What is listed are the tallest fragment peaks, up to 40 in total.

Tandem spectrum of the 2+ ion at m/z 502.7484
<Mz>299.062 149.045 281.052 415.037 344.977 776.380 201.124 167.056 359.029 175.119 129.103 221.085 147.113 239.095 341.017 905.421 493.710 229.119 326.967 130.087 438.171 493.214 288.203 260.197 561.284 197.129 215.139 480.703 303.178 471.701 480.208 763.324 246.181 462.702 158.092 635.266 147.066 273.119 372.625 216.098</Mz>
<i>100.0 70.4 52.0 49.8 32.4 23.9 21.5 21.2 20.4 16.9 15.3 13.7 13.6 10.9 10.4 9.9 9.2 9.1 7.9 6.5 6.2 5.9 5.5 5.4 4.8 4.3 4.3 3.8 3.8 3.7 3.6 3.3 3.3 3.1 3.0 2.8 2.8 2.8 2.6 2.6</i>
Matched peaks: y1 = 147.113, y2 = 246.181, y5 = 561.284, y8 = 776.380, y9 = 905.421, b2 = 229.119, y1-H2O = 129.103, y1-NH3 = 130.087, a2 = 201.124
Leading candidate: VEGSAGEEVK
ID confidence: 0.99
Could also be: none close
Modifications: none | Chemical formula: C41H69N11O18 | Theoretical neutral mass: 1003.4822 Da | Mass error: +0.0 ppm | Share of listed intensity explained: 18% | Backbone bonds with an ion: 5 of 9 | Observed mass: 1003.482 Da

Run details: This one is from Arabidopsis thaliana. Cleaved with trypsin. Instrument: Orbitrap Exploris 480; fragmentation: HCD.